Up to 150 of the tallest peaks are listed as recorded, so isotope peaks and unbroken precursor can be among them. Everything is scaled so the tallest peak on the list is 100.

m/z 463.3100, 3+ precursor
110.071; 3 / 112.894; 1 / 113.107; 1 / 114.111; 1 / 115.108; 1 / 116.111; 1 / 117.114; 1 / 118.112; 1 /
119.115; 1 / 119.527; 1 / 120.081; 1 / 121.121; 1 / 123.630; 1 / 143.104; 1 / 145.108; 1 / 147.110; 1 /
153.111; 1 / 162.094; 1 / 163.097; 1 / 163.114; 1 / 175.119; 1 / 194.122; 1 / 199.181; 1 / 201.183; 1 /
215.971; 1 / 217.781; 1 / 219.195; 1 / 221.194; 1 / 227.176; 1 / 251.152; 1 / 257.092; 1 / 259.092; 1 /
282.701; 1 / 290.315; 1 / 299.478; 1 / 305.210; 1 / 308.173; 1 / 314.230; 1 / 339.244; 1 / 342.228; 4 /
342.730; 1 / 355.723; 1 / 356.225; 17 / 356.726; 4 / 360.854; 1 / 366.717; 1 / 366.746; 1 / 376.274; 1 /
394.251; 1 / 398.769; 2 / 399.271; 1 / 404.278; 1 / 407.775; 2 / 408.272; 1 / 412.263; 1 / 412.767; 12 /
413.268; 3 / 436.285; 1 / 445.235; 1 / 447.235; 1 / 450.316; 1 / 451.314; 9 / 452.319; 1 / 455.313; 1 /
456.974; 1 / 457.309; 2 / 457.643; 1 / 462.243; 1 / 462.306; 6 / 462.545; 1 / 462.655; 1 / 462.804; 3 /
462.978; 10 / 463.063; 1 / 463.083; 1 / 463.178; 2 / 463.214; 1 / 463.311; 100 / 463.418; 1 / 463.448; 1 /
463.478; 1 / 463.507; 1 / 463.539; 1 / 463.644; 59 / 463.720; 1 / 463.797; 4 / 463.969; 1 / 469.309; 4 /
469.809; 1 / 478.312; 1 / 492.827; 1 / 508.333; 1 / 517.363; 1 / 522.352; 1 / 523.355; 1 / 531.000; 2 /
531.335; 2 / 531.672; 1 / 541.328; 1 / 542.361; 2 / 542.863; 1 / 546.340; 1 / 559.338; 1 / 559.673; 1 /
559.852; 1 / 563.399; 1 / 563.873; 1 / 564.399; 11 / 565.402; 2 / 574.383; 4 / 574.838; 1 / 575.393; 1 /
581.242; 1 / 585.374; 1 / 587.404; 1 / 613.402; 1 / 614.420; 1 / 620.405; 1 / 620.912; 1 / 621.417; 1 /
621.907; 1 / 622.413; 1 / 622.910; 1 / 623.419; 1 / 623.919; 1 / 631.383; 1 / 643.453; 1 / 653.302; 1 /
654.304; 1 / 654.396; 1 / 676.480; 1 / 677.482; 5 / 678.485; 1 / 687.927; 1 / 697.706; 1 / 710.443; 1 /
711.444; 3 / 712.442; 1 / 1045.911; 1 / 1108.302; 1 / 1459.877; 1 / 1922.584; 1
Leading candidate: [iTRAQ8plex]-VIGHLIK[iTRAQ8plex]
Confidence in the match: 0.99
Calculated mass: 1386.9172 Da
Precursor error: -6.5 ppm
Cleavages seen: 6 of 6
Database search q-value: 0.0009
Observed mass: 1386.908 Da
Stretches of unproven order: none
Matched peaks: [(451.314, "y1"), (564.399, "y2"), (282.701, "y2 2+"), (677.482, "y3"), (339.244, "y3 2+"), (407.775, "y4 2+"), (436.285, "y5 2+"), (492.827, "y6 2+"), (404.278, "b1"), (517.363, "b2"), (574.383, "b3"), (711.444, "b4"), (356.225, "b4 2+"), (412.767, "b5 2+"), (469.309, "b6 2+"), (457.309, "parent-H2O 3+"), (463.311, "parent 3+"), (199.181, "int(LI-CO)"), (227.176, "int(LI)"), (308.173, "int(IGH)"), (110.071, "Imm-H"), (305.210, "intact tag"), (113.107, "tag reporter"), (114.111, "tag reporter"), (115.108, "tag reporter"), (116.111, "tag reporter"), (117.114, "tag reporter"), (118.112, "tag reporter"), (119.115, "tag reporter"), (121.121, "tag reporter"), (356.726, "b4 2+ 13C"), (413.268, "b5 2+ 13C"), (452.319, "y1 13C"), (457.643, "parent-H2O 3+ 13C"), (469.809, "b6 2+ 13C"), (565.402, "y2 13C"), (678.485, "y3 13C"), (712.442, "b4 13C")]

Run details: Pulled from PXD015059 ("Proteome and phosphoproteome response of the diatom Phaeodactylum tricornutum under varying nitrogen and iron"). Source organism: Phaeodactylum tricornutum. Conditions of this sample: material: cells. The enzyme used for digestion was trypsin. Measured on LTQ Orbitrap Velos.